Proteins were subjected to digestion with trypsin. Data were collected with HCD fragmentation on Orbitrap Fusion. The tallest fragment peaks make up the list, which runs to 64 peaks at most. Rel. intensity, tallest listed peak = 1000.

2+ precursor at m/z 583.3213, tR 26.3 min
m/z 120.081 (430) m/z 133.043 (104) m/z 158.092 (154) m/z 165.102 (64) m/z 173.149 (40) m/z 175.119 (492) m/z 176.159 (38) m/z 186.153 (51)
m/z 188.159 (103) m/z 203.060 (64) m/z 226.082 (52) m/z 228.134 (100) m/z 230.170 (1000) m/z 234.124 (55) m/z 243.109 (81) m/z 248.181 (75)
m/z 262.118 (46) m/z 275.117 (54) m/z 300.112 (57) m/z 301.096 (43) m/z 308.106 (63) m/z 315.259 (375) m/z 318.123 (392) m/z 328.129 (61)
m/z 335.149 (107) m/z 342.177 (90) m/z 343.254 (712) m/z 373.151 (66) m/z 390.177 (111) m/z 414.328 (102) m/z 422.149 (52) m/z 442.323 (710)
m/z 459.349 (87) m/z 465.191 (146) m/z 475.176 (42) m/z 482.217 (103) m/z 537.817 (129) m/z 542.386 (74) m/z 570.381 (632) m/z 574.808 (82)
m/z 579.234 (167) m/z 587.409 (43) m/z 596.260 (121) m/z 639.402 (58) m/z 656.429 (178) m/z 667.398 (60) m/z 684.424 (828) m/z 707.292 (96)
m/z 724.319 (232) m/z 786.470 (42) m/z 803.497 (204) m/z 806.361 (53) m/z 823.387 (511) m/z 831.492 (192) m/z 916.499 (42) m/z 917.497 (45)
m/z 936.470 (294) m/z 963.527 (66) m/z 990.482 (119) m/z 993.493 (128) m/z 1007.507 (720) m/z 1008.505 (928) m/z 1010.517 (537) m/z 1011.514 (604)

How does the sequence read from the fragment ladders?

The neutral mass calculated from the precursor m/z 583.3213 and charge 2+ is 1164.628 Da.

From a start of water plus a proton (19.018), the y ions read from the C-terminal end:
y1 175.119: +156.101 = R
y2 335.149: +160.030 = C(+57.02)
y3 482.217: +147.068 = F
y4 596.260: +114.043 = N
y5 724.319: +128.059 = Q
y6 823.387: +99.068 = V
From the last y ion to the whole peptide (MH+): 342.25 = L/I with the terminal +229.16

Take a proton (1.007) as the start and read the b series from the N-terminus:
b1 343.254: +342.247 = L/I with the terminal +229.16
b2 442.323: +99.069 = V
b3 570.381: +128.058 = Q
b4 684.424: +114.043 = N
b5 831.492: +147.068 = F
The gap from the last b ion to the whole peptide (MH+, less water) is 316.13, which corresponds to a gap that fits C(+57.02) + R (order open)

[+229.1629]-LVQNFC[+57.0215]R, calculated mass 1164.628 Da, is the peptide that was matched. The masses do not tell L from I, so that choice is not read from the ladders.

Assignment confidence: 0.99
Identified fragments: 230.170 -> intact tag; 684.424 -> b(4); 343.254 -> b(1); 442.323 -> b(2); 570.381 -> b(3); 823.387 -> y(6); 175.119 -> y(1); 120.081 -> immonium F; 318.123 -> y(2)-NH3; 315.259 -> a(1); 724.319 -> y(5); 803.497 -> a(5); 831.492 -> b(5); 656.429 -> a(4); 579.234 -> y(4)-NH3; 158.092 -> y(1)-NH3; 465.191 -> y(3)-NH3; 596.260 -> y(4); 390.177 -> int(QNF); 335.149 -> y(2); 133.043 -> immonium C(cam); 482.217 -> y(3); 414.328 -> a(2); 228.134 -> int(VQ); 707.292 -> y(5)-NH3; 342.177 -> int(VQN); 574.808 -> parent-NH3++; 243.109 -> int(QN); 542.386 -> a(3); 308.106 -> int(FC[+57.0215]); 667.398 -> b(4)-NH3; 234.124 -> int(NF-CO); 806.361 -> y(6)-NH3; 422.149 -> int(NFC[+57.0215]); 262.118 -> int(NF)